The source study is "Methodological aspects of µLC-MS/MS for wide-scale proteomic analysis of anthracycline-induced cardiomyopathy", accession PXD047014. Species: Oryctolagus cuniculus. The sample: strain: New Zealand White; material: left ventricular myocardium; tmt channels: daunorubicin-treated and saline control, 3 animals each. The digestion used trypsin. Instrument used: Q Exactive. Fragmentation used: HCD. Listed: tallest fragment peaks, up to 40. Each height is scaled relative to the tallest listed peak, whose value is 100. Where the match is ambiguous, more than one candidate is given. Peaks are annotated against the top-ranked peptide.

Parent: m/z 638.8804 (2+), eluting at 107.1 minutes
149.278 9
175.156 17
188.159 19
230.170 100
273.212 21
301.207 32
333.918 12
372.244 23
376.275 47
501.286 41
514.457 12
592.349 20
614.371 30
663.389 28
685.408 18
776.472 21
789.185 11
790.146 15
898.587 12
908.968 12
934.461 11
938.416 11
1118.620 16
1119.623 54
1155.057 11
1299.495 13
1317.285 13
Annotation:
  230.170 tag ion
  376.275 y1
  501.286 b3
  301.207 b1
  614.371 b4
  663.389 y4
  372.244 b2
  776.472 y5
  273.212 a1
  592.349 y3
  685.408 b5
Possible sequences:
  (+229.16)-AAEIASEK(+229.16): 99%
Elemental formula: C50[13C]8H99N11[15N]2O18; Calculated monoisotopic mass: 1275.7440 Da; Precursor error: +1.7 ppm; Explained intensity: 61%; Bond coverage: 6 of 7; Source protein: Nebulette (NEBL, A0A5F9D632); Position in protein: 478-485